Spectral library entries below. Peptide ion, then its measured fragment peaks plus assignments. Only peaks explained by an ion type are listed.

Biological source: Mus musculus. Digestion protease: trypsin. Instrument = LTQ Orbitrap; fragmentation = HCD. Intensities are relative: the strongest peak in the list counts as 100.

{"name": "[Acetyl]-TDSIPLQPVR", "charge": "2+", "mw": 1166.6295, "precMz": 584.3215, "mz": [144.066,175.071,175.119,183.149,185.056,197.128,203.066,211.144,241.082,259.093,318.130,328.114,339.203,346.125,354.214,371.240,413.204,441.198,482.274,612.383,692.409,709.436,822.518,909.549], "h": [6,2,5,3,10,1,1,3,12,4,7,29,6,8,7,8,2,2,2,3,4,100,2,2], "assignment": ["b1","DS-CO internal","y1","IP-CO internal","DS-H2O internal","PV internal","DS internal","IP internal","b2-H2O","b2","a3","b3-H2O","PLQ internal","b3","y3-NH3","y3","DSIP internal","b4-H2O","y4-NH3","y5","y6-NH3","y6","y7","y8"]}
Reliability: 99%

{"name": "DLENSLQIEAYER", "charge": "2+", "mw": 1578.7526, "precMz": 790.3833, "mz": [136.075,158.091,175.119,201.123,226.082,229.119,242.148,243.135,244.092,287.134,358.159,467.223,538.261,667.304,780.388,890.437,891.425,908.449,1021.534,1108.563,1205.578,1222.615], "h": [20,9,66,100,12,33,9,8,10,11,8,12,37,34,47,10,15,53,33,29,9,32], "assignment": ["immonium Y","y1-NH3","y1","a2","EN-H2O internal","b2","LQ internal","LE internal","EN internal","y2-NH3","b3","y3","y4","y5","y6","y7-H2O","y7-NH3","y7","y8","y9","y10-NH3","y10"]}
Reliability: 99%

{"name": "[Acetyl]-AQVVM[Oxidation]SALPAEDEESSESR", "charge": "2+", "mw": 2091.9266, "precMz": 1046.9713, "mz": [114.055,169.097,175.119,214.119,235.074,242.114,247.111,262.151,306.113,313.188,341.182,346.180,391.194,413.166,440.250,474.240,478.225,565.258,587.287,656.304,671.253,694.298,805.337,823.343,938.370,1138.453,1217.488,1218.495,1235.503,1348.588,1419.611,1506.658,1589.698], "h": [6,3,12,5,4,96,4,19,4,12,100,7,4,7,51,4,4,13,10,6,4,11,3,26,10,5,7,8,83,15,6,10,8], "assignment": ["b1","PA internal","y1","a2","M[Oxidation]S internal","b2","VM[Oxidation] internal","y2","M[Oxidation]SA internal","a3","b3","VVM[Oxidation] internal","y3","PAED internal","b4","QVVM[Oxidation] internal","y4","y5","b5","b6-H2O","PAEDEE internal","y6","y7-H2O","y7","y8","y10","y11-H2O","y11-H2O iso1","y11","y12","y13","y14","y15-CH4SO"]}
Reliability: 99%

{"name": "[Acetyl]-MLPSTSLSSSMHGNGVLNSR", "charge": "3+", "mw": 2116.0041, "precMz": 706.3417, "mz": [110.070,157.097,167.081,175.119,185.092,262.150,287.142,373.170,376.194,468.247,477.249,489.279,629.801,645.368,673.317,729.860,759.412,773.376,799.412,816.432,823.899,858.407,867.413,907.427,915.944,936.470,953.492,1084.531,1171.563,1258.597,1345.632,1458.706], "h": [12,18,12,11,17,8,7,9,12,6,26,17,11,20,26,13,20,18,8,100,19,8,23,6,15,6,66,23,23,29,41,7], "assignment": ["immonium H","GV internal","PS-H2O internal","y1","PS internal","y2","b2","PSTS internal","y3","y9-H2O^2","y9^2","y4","y12^2","y6","y13^2","y14^2","y7","y15^2","y8-NH3","y8","y16^2","y17-H2O^2","y17^2","y18-NH3^2","y18^2","y9-NH3","y9","y10","y11","y12","y13","y14"]}
Reliability: 99%